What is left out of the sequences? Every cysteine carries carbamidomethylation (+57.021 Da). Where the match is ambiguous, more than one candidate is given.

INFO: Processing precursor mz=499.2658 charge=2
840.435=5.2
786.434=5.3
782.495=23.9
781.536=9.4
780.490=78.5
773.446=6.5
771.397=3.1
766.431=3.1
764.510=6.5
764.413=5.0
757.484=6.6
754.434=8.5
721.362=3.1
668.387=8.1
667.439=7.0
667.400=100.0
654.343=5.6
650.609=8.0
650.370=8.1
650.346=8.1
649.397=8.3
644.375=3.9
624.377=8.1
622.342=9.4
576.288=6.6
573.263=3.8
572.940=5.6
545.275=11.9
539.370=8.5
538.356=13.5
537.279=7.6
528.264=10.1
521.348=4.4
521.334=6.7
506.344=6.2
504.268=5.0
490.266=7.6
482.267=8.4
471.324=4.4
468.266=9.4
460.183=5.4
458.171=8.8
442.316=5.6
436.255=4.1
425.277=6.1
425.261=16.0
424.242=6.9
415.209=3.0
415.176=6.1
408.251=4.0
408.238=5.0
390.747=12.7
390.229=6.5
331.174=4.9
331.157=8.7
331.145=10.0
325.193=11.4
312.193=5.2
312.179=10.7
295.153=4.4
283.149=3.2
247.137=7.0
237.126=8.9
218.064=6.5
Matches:
* GCIELLHR (very high, 99%)
Modified residues: only the fixed ones | Monoisotopic mass: 996.5175 Da | Mass error: -0.4 ppm | Share of listed intensity explained: 35% | Bond coverage: 5 of 7 | Observed mass: 996.517 Da | Residues the ladder does not order: G1-C2, H7-R8
Peak annotations:
y5: 667.400
y3: 425.261
y4: 538.356
y6 2+: 390.747
a5: 545.275
y5-H2O 2+: 325.193
y2: 312.179
b3: 331.145
y5-NH3: 650.370
prec-H2O 2+: 490.266
b4: 460.183
y3-NH3: 408.238
y2-NH3: 295.153
b5: 573.263

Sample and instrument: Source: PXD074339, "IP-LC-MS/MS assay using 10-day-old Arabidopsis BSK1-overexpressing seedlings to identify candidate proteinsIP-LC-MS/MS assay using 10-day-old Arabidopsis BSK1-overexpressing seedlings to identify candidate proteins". The biological material was derived from Arabidopsis thaliana. Digestion of the proteins employed trypsin. Instrument: timsTOF Pro; fragmentation: CID.